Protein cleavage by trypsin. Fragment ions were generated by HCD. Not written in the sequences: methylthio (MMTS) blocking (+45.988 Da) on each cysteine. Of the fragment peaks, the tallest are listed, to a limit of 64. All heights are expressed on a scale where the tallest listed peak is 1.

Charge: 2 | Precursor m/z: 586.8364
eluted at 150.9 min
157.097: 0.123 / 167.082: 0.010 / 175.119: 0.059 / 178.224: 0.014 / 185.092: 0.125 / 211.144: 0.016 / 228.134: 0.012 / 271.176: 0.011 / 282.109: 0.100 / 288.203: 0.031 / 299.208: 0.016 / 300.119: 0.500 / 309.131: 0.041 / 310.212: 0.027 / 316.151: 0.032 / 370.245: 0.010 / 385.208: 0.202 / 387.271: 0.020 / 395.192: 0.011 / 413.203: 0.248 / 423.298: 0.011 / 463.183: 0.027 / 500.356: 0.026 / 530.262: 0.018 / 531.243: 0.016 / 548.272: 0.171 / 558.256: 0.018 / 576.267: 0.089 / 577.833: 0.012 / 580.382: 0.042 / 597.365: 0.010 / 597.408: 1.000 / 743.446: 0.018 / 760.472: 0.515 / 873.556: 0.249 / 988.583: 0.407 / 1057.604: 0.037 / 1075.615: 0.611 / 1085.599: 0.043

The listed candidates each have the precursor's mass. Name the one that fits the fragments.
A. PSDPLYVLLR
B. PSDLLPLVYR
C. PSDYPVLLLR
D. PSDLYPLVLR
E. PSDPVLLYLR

The peptide is PSDLYPLVLR (D). Matching b and y ions: 8 for A, 8 for B, 8 for C, 14 for D and 7 for E.

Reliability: 0.99
Annotated peaks: a2 (157.10), b2-H2O (167.08), y1 (175.12), b2 (185.09), int. PL (211.14), y2-NH3 (271.18), b3-H2O (282.11), y2 (288.20), y5²⁺ (299.21), b3 (300.12), int. PLV (310.21), int. SDL (316.15), y3-NH3 (370.25), a4 (385.21), y3 (387.27), b4-H2O (395.19), b4 (413.20), int. PLVL (423.30), y4 (500.36), a5 (548.27), b5-H2O (558.26), b5 (576.27), prec-H2O²⁺ (577.83), y5-NH3 (580.38), y5 (597.41), y6-NH3 (743.45), y6 (760.47), y7 (873.56), y8 (988.58), y9-H2O (1057.60), y9 (1075.62)